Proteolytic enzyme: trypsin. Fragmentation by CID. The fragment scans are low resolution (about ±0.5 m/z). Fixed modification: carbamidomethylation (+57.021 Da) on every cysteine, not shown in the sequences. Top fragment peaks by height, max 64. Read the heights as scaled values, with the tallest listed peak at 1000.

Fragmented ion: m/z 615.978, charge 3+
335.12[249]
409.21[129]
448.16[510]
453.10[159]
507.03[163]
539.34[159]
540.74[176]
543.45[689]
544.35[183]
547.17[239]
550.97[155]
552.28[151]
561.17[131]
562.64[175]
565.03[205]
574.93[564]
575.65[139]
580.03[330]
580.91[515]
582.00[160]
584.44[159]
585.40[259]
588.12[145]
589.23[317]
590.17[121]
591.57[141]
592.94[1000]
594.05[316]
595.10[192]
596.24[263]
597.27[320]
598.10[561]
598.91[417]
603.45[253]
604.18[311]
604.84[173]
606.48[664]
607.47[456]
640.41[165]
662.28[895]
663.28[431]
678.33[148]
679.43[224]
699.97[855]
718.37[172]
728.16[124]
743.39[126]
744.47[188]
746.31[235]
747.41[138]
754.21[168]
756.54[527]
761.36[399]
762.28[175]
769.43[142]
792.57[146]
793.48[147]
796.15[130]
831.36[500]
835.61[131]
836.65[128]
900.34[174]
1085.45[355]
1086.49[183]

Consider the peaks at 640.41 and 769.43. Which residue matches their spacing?
The gap is 129.02, which matches glutamate (E), residue mass 129.04.

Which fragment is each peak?
335.12 -> y(2)+, 448.16 -> y(3)+, 539.34 -> y(9)++, 543.45 -> b(11)++, 547.17 -> y(4)+, 592.94 -> b(12)++, 604.18 -> y(10)++, 640.41 -> b(7)+, 662.28 -> y(5)+, 663.28 -> y(5)+ iso1, 699.97 -> b(14)++, 746.31 -> y(13)++, 756.54 -> b(15)++, 761.36 -> y(6)+, 762.28 -> y(6)+ iso1, 769.43 -> b(8)+, 796.15 -> y(14)++, 831.36 -> y(15)++, 900.34 -> b(9)+, 1085.45 -> b(11)+, 1086.49 -> b(11)+ iso1

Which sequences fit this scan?
ALAVADVEMNAVDVLCR
Match probability: 99%
Runners-up: none

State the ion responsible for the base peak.
Peak at m/z 592.94, assigned b(12)++: the first 12 residues (ALAVADVEMNAV), charge 2+.